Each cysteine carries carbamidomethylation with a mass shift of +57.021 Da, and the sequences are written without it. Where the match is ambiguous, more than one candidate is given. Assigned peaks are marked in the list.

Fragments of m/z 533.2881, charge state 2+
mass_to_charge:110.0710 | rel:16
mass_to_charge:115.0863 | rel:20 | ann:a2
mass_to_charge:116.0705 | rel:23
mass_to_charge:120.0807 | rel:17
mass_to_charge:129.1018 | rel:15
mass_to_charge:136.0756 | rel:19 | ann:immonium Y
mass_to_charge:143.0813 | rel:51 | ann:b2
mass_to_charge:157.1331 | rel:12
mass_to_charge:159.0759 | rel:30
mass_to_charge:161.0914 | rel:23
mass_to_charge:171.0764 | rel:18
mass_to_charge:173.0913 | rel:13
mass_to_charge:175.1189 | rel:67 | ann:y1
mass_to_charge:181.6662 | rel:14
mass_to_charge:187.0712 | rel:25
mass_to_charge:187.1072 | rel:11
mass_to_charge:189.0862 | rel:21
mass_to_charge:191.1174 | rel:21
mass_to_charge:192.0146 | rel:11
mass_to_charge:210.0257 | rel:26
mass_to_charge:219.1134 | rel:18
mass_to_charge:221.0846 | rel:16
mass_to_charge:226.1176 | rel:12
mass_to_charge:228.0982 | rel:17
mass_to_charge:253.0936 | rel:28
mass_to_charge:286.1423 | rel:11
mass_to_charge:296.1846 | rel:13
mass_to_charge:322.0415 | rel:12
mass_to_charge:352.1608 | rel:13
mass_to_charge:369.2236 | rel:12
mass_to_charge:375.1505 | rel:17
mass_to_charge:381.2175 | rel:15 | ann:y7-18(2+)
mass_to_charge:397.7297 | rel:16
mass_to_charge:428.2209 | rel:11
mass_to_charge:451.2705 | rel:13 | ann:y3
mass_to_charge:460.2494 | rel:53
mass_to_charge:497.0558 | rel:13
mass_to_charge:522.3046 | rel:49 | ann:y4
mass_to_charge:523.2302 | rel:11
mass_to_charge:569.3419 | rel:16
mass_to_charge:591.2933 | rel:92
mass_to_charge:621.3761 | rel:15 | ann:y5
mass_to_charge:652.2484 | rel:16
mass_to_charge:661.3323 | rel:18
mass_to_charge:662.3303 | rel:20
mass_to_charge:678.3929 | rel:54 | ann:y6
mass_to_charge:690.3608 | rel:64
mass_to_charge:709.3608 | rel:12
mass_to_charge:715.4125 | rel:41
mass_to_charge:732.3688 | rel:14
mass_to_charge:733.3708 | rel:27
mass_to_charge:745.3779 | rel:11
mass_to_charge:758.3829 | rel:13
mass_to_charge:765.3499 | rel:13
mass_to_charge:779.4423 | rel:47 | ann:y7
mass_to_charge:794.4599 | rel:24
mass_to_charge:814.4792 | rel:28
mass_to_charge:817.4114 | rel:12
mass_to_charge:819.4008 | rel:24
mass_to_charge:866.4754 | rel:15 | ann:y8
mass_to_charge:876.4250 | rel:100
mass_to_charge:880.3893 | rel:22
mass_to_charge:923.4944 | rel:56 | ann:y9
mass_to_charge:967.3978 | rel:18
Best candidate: AAGSTGVAYIR
Assignment confidence: very high, 99%
Mods: none
Molecular formula: C46H76N14O15
Share of listed intensity explained: 27%
Source protein: Esterase LipC (lipC, P96402)
Residues: 6-16
Protein's organism: Mycobacterium tuberculosis
Observed mass: 1064.562 Da
Probably mixed in: STGEVMGIDR/2 at m/z 532.76, with b2 at 189.0862 | b4 at 375.1505 | y4 at 460.2494 | y5 at 591.2933 | y6 at 690.3608 | y7 at 819.4008 | y8 at 876.4250

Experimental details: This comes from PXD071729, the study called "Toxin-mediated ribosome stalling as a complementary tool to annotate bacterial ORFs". The sample was taken from Mycobacterium tuberculosis H37Rv. Cleavage enzyme: trypsin. Measurements were performed with Orbitrap Eclipse as the instrument.